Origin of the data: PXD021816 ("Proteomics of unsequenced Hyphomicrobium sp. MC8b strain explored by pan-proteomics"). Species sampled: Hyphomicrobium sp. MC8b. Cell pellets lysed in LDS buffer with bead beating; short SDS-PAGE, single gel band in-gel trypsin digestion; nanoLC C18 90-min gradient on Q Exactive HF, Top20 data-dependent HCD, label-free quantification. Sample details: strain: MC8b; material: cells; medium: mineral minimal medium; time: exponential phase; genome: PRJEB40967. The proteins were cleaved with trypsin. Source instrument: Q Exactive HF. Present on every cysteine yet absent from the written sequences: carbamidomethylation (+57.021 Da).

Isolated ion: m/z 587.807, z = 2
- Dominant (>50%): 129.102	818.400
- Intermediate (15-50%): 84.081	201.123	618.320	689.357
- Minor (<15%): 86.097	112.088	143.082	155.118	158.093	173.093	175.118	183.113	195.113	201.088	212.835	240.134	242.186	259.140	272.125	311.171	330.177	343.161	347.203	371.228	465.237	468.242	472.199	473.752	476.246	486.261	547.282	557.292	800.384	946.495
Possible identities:
* DLKEAAAEATR - almost certain
Intensity explained: 70%
Bonds covered: 8 of 10
From protein: Oligoendopeptidase F (SAMN04488557_0610, A0A1I7MWQ5)
Protein positions: 49-59
Observed mass: 1173.599 Da
Order not shown by the fragments: D1-L2, A9-T10
Assigned peaks:
| m/z | ion |
|---|---|
| 818.400 | y8 |
| 689.357 | y7 |
| 84.081 | immonium K-NH3 |
| 201.123 | a2 |
| 618.320 | y6 |
| 347.203 | y3 |
| 175.118 | y1 |
| 547.282 | y5 |
| 946.495 | y9 |
| 800.384 | y8-H2O |
| 473.752 | y9++ |
| 86.097 | immonium L/I |
| 272.125 | int(EAA) |
| 242.186 | int(LK) |
| 259.140 | y2-NH3 |
| 330.177 | y3-NH3 |
| 476.246 | y4 |
| 343.161 | int(EAAA) |
| 201.088 | int(EA) |
| 465.237 | y9-NH3++ |
| 468.242 | b4-H2O |
| 143.082 | int(AA) |
| 158.093 | y1-NH3 |
| 371.228 | int(LKE) |
| 173.093 | int(AT) |
| 557.292 | b5 |
| 112.088 | immonium R-NH3 |